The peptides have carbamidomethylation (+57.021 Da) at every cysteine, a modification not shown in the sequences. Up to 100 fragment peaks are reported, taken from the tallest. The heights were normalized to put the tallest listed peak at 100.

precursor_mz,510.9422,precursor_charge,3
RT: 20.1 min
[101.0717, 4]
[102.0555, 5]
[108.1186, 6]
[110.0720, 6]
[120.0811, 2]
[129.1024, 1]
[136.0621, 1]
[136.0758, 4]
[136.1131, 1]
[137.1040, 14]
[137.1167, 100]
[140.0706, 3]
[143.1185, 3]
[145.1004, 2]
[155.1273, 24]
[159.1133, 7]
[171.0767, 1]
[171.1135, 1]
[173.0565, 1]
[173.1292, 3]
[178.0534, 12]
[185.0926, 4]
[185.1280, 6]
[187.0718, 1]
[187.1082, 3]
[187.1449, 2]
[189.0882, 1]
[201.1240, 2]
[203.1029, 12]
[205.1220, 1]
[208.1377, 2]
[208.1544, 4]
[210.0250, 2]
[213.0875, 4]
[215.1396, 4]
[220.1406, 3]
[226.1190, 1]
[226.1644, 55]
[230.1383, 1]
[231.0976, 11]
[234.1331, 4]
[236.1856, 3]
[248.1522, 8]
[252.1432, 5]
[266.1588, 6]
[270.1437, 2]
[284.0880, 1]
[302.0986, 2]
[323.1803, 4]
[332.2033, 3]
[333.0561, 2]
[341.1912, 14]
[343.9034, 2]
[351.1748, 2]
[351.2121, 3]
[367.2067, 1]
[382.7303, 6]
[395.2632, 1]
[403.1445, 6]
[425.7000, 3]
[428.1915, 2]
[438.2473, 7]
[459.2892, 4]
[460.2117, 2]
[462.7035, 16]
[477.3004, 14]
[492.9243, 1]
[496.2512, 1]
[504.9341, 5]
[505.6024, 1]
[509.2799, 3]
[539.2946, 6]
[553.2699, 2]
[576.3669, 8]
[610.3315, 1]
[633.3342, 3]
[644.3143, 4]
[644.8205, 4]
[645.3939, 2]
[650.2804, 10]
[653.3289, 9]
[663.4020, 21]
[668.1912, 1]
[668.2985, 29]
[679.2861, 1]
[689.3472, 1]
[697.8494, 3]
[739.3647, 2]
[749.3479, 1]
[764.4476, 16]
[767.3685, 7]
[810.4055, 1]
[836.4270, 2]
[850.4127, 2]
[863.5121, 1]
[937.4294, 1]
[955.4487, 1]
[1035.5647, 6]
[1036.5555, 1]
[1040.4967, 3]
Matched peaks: y1 +K(+8) at 155.1273, y2 +A at 226.1644, y3 +D at 341.1912, y4 +K(+8) at 477.3004, y5 +V at 576.3669, y6 +S at 663.4020, y6++ at 332.2033, y7 +T at 764.4476, y7++ at 382.7303, y8 +V at 863.5121, y10 +GD at 1035.5647, y12++ +TE at 633.3342, y13++ +E at 697.8494, b2 +K(+8)E at 266.1588, b3 +T at 367.2067, b4 +E at 496.2512, b5 +G at 553.2699, b6 +D at 668.2985, b7 +V at 767.3685, b9 +TS at 955.4487, b12++ +VK(+8)D at 653.3289, y1-H2O at 137.1167, y2-H2O at 208.1544, y3-H2O at 323.1803, y4-H2O at 459.2892, y6-H2O at 645.3939, y10-H2O++ at 509.2799, y13-NH3++ at 689.3472, b2-H2O at 248.1522, b6-H2O at 650.2804, b7-H2O at 749.3479, b8-H2O at 850.4127, b8-H2O++ at 425.7000, b9-H2O at 937.4294, b12-NH3++ at 644.8205, p-H2O+++ at 504.9341, int. SV-CO at 159.1133, int. TS-H2O at 171.0767, int. GD at 173.0565, int. VT-CO at 173.1292, int. EG at 187.0718, int. SV at 187.1082, int. TS at 189.0882, int. VT at 201.1240, int. ET-CO at 203.1029, int. ET-H2O at 213.0875, int. ET at 231.0976, int. VK(+8) at 236.1856, int. K(+8)D at 252.1432, int. EGD-H2O at 284.0880, int. EGD at 302.0986, int. VK(+8)D at 351.2121, int. TEGD at 403.1445, int. SVK(+8)D at 438.2473, E immonium at 102.0555
Sequence: K(+8)ETEGDVTSVK(+8)DAK(+8), probability 0.99
Mods: a heavy SILAC label on K1, a heavy SILAC label on K11 and a heavy SILAC label on K14 | Formula: C44[13C]18H107N11[15N]6O26 | Precursor mass error: +3.2 ppm | Explained intensity: 76% | Backbone bonds with an ion: 13 of 13 | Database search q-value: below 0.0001

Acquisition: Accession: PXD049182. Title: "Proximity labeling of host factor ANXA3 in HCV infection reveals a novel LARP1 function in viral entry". The study looks for host proteins near annexin A3 (ANXA3) in hepatitis C virus-infected hepatoma cells, using BioID2 proximity labeling with SILAC quantification. ANXA3-BioID2 or BioID2-only cells, HCV-infected or uninfected, were biotin-labeled. The sample: organism: Homo sapiens; hepatitis C virus; strain: Huh7.5; material: cell lysate streptavidin pull-down; extract: biotinylated proteins, streptavidin enrichment, in-gel trypsin digest. For digestion, trypsin was used. Spectra from Q Exactive, fragmentation method HCD.